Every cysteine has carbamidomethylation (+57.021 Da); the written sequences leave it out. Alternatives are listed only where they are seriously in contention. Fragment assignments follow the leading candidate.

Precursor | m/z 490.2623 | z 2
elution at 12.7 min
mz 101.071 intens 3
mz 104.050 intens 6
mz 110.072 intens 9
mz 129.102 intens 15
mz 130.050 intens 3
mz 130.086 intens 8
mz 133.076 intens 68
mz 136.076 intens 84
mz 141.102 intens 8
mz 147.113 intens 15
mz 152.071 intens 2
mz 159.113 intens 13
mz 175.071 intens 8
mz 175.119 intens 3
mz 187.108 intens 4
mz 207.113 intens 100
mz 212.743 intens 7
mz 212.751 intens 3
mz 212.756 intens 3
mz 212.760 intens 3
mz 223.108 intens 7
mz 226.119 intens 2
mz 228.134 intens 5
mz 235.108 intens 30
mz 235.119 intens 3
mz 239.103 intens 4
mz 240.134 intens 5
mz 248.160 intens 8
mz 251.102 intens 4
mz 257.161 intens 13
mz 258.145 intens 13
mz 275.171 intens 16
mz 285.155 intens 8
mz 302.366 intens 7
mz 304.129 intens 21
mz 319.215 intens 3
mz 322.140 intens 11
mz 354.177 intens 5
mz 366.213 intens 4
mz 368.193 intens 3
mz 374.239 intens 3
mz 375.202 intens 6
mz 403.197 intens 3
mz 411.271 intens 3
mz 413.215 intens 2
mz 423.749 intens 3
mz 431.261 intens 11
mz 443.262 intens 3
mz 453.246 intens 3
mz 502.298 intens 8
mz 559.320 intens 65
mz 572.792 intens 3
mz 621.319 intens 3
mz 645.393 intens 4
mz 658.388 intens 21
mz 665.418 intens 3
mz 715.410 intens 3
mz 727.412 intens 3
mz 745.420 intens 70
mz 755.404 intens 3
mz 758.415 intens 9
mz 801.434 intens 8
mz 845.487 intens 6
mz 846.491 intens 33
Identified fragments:
101.07 immonium Q
129.10 y1-H2O
130.09 y1-NH3
136.08 immonium Y
147.11 y1
159.11 internal SV-CO
187.11 internal SV
207.11 a2
223.11 internal YS-CO
228.13 internal VQ
235.11 b2
251.10 internal YS
257.16 y2-H2O
258.15 y2-NH3
275.17 y2
285.16 internal GVQ
304.13 b3-H2O
322.14 b3
374.24 y3
403.20 b4-H2O
431.26 y4
502.30 y5
559.32 y6
658.39 y7
727.41 y8-H2O
745.42 y8
Interpretation: AYSVGAGVQK - 99%
Mods: none; Chemical formula: C43H70N12O14; Calculated mass: 978.5134 Da; Mass error: -3.5 ppm; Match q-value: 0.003; Residues the ladder does not order: A1-Y2

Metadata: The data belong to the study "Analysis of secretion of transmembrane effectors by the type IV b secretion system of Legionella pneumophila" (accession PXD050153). Species: Legionella pneumophila. Protein digestion was performed with trypsin. Instrument: Q Exactive (fragmentation by HCD).